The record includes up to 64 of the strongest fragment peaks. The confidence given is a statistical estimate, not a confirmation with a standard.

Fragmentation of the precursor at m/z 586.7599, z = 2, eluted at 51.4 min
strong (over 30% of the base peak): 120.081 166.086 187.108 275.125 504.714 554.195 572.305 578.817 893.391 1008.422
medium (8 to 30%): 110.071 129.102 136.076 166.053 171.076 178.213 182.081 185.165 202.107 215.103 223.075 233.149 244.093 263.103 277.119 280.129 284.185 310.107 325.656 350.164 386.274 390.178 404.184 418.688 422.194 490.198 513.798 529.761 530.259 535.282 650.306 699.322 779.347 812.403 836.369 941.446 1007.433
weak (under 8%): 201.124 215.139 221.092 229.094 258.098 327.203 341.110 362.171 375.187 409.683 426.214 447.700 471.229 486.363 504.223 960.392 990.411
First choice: HHFLDEGGNF (99%)
Chemical formula: C53H69N15O16
Bond coverage: 8 of 9
Protein's organism: Homo sapiens
Residues the ladder does not order: none
Annotated peaks:
| m/z | ion |
|---|---|
| 110.071 | H immonium |
| 120.081 | F immonium |
| 166.086 | y1 |
| 229.094 | int GGN |
| 244.093 | int EGG |
| 263.103 | y2-NH3 |
| 275.125 | b2 |
| 280.129 | y2 |
| 325.656 | b5++ |
| 390.178 | b6++ |
| 404.184 | b3-H2O |
| 409.683 | b7-H2O++ |
| 418.688 | b7++ |
| 422.194 | b3 |
| 504.223 | b9++ |
| 535.282 | b4 |
| 650.306 | b5 |
| 779.347 | b6 |
| 836.369 | b7 |
| 893.391 | b8 |
| 990.411 | b9-NH3 |
| 1007.433 | b9 |

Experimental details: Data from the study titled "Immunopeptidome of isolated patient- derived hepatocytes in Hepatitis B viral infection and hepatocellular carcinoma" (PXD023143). The specimen is from Homo sapiens. Experimental condition: extract: HLA-I bound peptides (immunoprecipitation). Digestion: none; peptides measured without protease treatment. Spectra from Orbitrap Fusion Lumos, fragmentation method HCD.